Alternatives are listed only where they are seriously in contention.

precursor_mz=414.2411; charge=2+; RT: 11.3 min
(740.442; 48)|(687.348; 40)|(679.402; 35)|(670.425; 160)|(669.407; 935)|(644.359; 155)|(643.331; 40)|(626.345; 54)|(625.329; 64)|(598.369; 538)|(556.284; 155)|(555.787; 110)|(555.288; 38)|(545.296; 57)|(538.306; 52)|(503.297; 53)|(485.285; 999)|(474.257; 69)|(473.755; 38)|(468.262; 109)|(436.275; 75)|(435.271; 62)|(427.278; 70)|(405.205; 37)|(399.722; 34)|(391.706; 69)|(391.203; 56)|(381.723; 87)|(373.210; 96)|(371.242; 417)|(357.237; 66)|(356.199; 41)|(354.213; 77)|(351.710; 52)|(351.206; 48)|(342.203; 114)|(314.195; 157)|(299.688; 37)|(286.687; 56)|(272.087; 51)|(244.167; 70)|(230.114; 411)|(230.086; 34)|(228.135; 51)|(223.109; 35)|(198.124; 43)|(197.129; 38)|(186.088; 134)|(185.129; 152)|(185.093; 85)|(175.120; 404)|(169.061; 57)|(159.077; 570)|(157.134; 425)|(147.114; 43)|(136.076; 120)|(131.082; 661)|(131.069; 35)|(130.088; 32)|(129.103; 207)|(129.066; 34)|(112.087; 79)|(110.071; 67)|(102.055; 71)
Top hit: SAAINPVR, probability 99%
Mass error: +1.9 ppm
Bonds covered: 6 of 7
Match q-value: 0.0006
Order taken from the database: P6-V7
Peaks accounted for: imm R-NH3 at 112.087; a2 at 131.082; AI-CO internal at 157.134; b2 at 159.077; y1 at 175.120; AI internal at 185.129; PV internal at 197.129; IN internal at 228.135; b3 at 230.114; y5^2+ at 299.688; y3-NH3 at 354.213; y3 at 371.242; y4-NH3 at 468.262; y4 at 485.285; y5 at 598.369; y6 at 669.407; y7 at 740.442

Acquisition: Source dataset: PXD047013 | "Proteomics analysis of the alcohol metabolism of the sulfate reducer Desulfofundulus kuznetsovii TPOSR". Sample: Desulfofundulus sp. TPOSR. The sample: strain: TPOSR (DSM 110707); genome: GCF_011393055.1; material: cells; treatment: lactate (20 mM) as electron donor; time: mid-exponential phase. The proteins had been digested by trypsin. Instrument: Orbitrap Exploris 480 (fragmentation by HCD).